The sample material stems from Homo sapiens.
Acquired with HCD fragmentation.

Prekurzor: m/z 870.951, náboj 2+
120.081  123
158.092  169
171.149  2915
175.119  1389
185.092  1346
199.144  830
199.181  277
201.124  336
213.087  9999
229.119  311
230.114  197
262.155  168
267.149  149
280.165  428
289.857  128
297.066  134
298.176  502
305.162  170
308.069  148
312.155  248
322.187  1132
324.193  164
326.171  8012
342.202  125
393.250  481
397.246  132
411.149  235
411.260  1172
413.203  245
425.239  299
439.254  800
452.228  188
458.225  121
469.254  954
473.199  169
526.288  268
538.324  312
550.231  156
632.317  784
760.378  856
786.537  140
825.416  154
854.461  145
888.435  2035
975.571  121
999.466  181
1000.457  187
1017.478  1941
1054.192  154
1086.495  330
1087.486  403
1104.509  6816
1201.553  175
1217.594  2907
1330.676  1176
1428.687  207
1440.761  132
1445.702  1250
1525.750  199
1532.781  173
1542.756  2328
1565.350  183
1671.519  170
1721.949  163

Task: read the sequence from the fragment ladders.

The precursor at m/z 870.951 with charge 2+ has a neutral mass of 1739.887 Da.

Starting from water plus a proton (19.018), the y series reads from the C-terminus:
y1 175.119: +156.101 = R
y2 322.187: +147.068 = F
y3 469.254: +147.067 = F
y4 632.317: +163.063 = Y
y5 760.378: +128.061 = Q
y6 888.435: +128.057 = Q
y7 1017.478: +129.043 = E
y8 1104.509: +87.031 = S
y9 1217.594: +113.085 = L/I
y10 1330.676: +113.082 = L/I
y11 1445.702: +115.026 = D
y12 1542.756: +97.054 = P
How far from the last y ion to MH+? 198.14 = perhaps V + V

Combined: <198.14>PDLLSEQQYFFR. These steps give only the mass of each gap. L is written for L/I.

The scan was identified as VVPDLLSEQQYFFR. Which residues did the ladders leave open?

The gap of 198.14 is VV, calculated 198.137.
Whole peptide: calculated 1739.888 Da, measured 1739.887.

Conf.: 0.99
What each peak is: 175.119 = y1, 322.187 = y2, 469.254 = y3, 632.317 = y4, 760.378 = y5, 888.435 = y6, 1017.478 = y7, 1104.509 = y8, 1217.594 = y9, 1330.676 = y10, 1445.702 = y11, 1542.756 = y12, 199.144 = b2, 158.092 = y1-NH3, 305.162 = y2-NH3, 452.228 = y3-NH3, 999.466 = y7-H2O, 1000.457 = y7-NH3, 1086.495 = y8-H2O, 1087.486 = y8-NH3, 1428.687 = y11-NH3, 171.149 = a2, 185.092 = internal-PD-CO, 201.124 = internal-LS, 213.087 = internal-PD, 229.119 = internal-DL, 312.155 = internal-VPD, 326.171 = internal-PDL, 342.202 = internal-DLL, 425.239 = internal-VPDL, 439.254 = internal-PDLL, 458.225 = internal-LSEQ, 473.199 = internal-SEQQ, 526.288 = internal-PDLLS, 120.081 = immonium F